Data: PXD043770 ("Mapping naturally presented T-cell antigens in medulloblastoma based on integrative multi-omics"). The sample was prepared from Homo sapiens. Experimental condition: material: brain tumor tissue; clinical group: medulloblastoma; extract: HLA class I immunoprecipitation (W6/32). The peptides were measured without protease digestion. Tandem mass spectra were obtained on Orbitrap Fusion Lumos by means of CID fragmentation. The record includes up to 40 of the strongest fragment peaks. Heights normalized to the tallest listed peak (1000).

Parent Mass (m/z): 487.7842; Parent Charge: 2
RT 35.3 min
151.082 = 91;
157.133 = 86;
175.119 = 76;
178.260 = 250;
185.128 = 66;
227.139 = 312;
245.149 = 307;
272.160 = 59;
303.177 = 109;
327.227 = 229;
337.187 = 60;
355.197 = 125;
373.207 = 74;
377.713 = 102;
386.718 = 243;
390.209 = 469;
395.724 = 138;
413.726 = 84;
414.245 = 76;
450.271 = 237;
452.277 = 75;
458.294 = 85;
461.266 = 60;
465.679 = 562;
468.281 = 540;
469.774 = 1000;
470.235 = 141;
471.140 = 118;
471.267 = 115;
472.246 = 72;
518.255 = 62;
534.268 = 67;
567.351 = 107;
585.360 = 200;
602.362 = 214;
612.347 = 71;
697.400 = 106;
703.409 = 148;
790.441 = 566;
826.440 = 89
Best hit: ALSTIVSQR - very strong, 99%
Molecular formula: C41H75N13O14; Precursor error: -1.8 ppm; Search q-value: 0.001; Organism: Homo sapiens; Precursor neutral mass: 973.554 Da
Assigned peaks: 175.119 is y1+ +R | 303.177 is y2+ +Q | 390.209 is y3+ +S | 602.362 is y5+ +IV | 703.409 is y6+ +T | 790.441 is y7+ +S | 395.724 is y7++ | 185.128 is b2+ +AL | 272.160 is b3+ +S | 373.207 is b4+ +T | 585.360 is b6+ +IV | 471.267 is y4-H2O+ | 472.246 is y4-NH3+ | 386.718 is y7-H2O++ | 355.197 is b4-H2O+ | 468.281 is b5-H2O+ | 567.351 is b6-H2O+ | 157.133 is a2+